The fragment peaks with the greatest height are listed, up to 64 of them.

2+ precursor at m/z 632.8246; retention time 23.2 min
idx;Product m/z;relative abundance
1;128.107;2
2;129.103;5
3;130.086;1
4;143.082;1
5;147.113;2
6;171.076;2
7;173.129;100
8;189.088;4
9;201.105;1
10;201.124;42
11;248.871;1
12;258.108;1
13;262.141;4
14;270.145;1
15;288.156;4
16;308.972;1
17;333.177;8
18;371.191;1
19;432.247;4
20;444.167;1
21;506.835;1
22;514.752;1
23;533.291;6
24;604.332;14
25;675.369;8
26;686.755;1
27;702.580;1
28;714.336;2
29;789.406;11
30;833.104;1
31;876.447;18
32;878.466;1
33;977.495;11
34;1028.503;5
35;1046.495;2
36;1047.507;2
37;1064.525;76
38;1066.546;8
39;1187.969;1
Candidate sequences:
  TVSTSNAATVADK | near certain, 99%
Modified residues: none
Elemental formula: C51H89N15O22
Theoretical neutral mass: 1263.6307 Da
Share of listed intensity explained: 91%
Backbone bonds with an ion: 11 of 12
Source protein: Transmembrane protein adipocyte-associated 1 (TPRA1, Q86W33)
Protein's organism: Homo sapiens
Neutral mass: 1263.635 Da
Stretches of unproven order: T1-V2
Explained peaks:
mz,ion
129.103,y(1)-H2O
130.086,y(1)-NH3
143.082,int(AA)
147.113,y(1)
171.076,int(ST-H2O)
173.129,a(2)
189.088,int(ST)
201.124,b(2)
262.141,y(2)
270.145,b(3)-H2O
288.156,b(3)
333.177,y(3)
371.191,b(4)-H2O
432.247,y(4)
533.291,y(5)
604.332,y(6)
675.369,y(7)
714.336,b(8)-H2O
789.406,y(8)
876.447,y(9)
977.495,y(10)
1047.507,y(11)-NH3
1064.525,y(11)

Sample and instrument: The sample was obtained from Homo sapiens. For these spectra the fragmentation method was HCD.